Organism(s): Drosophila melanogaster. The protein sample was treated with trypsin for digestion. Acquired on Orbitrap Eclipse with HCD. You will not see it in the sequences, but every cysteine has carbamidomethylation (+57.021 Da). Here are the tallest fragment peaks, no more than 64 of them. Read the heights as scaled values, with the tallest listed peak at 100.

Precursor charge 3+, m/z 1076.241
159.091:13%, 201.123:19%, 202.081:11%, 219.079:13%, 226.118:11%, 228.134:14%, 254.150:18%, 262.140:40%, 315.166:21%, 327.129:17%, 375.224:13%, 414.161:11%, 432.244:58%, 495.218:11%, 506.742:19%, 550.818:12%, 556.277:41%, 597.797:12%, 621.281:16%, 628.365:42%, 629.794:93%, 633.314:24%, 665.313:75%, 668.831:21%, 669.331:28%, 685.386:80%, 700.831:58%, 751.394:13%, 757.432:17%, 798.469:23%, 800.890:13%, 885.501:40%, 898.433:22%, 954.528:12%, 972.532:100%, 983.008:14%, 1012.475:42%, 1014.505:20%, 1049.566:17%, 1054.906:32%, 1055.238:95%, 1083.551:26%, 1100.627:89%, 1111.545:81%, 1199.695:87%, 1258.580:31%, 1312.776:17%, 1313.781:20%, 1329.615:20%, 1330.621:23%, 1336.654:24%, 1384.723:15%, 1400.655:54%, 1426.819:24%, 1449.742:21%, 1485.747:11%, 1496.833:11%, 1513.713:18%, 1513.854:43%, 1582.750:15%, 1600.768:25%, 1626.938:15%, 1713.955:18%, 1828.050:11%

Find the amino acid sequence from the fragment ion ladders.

At charge 3+, a precursor m/z of 1076.241 gives a neutral mass of 3225.701 Da.

Beginning at water plus a proton (19.018), read the y ions from the C-terminus:
y2 262.140: +243.122 = a gap, perhaps D + K, or R + S
y3 375.224: +113.084 = L/I
y4 432.244: +57.020 = G
y6 628.365: +196.121 = a gap, perhaps P + V
y7 685.386: +57.021 = G
y8 798.469: +113.083 = L/I
y9 885.501: +87.032 = S
y10 972.532: +87.031 = S
y11 1100.627: +128.095 = K
y12 1199.695: +99.068 = V
y13 1312.776: +113.081 = L/I
y14 1426.819: +114.043 = N
y15 1513.854: +87.035 = S
y16 1626.938: +113.084 = L/I
y17 1713.955: +87.017 = S
Spacing between the final y ion and MH+: 1512.75 = a gap that this step does not resolve

From the N-terminus, the b series, with one proton (1.007) as its origin:
b? 327.129: +326.122 = possibly Y + Y
b? 414.161: +87.032 = S
b? 669.331: +255.170 = a gap, perhaps R + V
b? 898.433: +229.102 = a gap, perhaps Q + T
b? 1012.475: +114.042 = N
b? 1111.545: +99.070 = V
b? 1258.580: +147.035 = M(+15.99)
b? 1329.615: +71.035 = A
b? 1400.655: +71.040 = A
b? 1600.768: +200.113 = a gap, perhaps L/I + S, or T + V

The complement of y 1713.955 lies 113.11 from b 1400.655: L/I

Together the steps give [gap 326.122]S[gap 255.170][gap 229.102]NVM(+15.99)AALSLSNLVKSSLG[gap 196.121]GL[gap 243.122], with each open stretch written as its mass. I and L are not distinguished.

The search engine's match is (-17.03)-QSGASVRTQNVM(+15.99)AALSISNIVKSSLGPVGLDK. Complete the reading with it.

Gap 326.122 -> (-17.03)-QSGA (326.123)
Gap 255.170 -> VR (255.170)
Gap 229.102 -> TQ (229.106)
Gap 196.121 -> PV (196.121)
Gap 243.122 -> DK (243.122)
Peptide mass: 3225.703 Da (calculated).

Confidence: confident
Ion assignments:
- 262.140: y2
- 375.224: y3
- 432.244: y4
- 628.365: y6
- 685.386: y7
- 798.469: y8
- 885.501: y9
- 972.532: y10
- 1100.627: y11
- 550.818: y11²⁺
- 1199.695: y12
- 1312.776: y13
- 1426.819: y14
- 1513.854: y15
- 757.432: y15²⁺
- 1626.938: y16
- 1713.955: y17
- 327.129: b4
- 414.161: b5
- 669.331: b7
- 898.433: b9
- 1012.475: b10
- 506.742: b10²⁺
- 1111.545: b11
- 556.277: b11²⁺
- 1258.580: b12
- 629.794: b12²⁺
- 1329.615: b13
- 665.313: b13²⁺
- 1400.655: b14
- 700.831: b14²⁺
- 1600.768: b16
- 800.890: b16²⁺
- 1014.505: b20²⁺
- 954.528: y10-H2O
- 1496.833: y15-NH3
- 495.218: b6-H2O
- 621.281: b12-NH3²⁺
- 1336.654: b14-CH4SO
- 1449.742: b15-CH4SO
- 1582.750: b16-H2O
- 1083.551: a11
- 1054.906: parent-CH4SO³⁺
- 201.123: internal LS
- 202.081: internal SN
- 219.079: internal M(+15.99)A
- 228.134: internal NI
- 254.150: internal GPV
- 315.166: internal ISN
- 1055.238: parent-CH4SO³⁺ isotope
- 1313.781: y13 isotope
- 1330.621: b13 isotope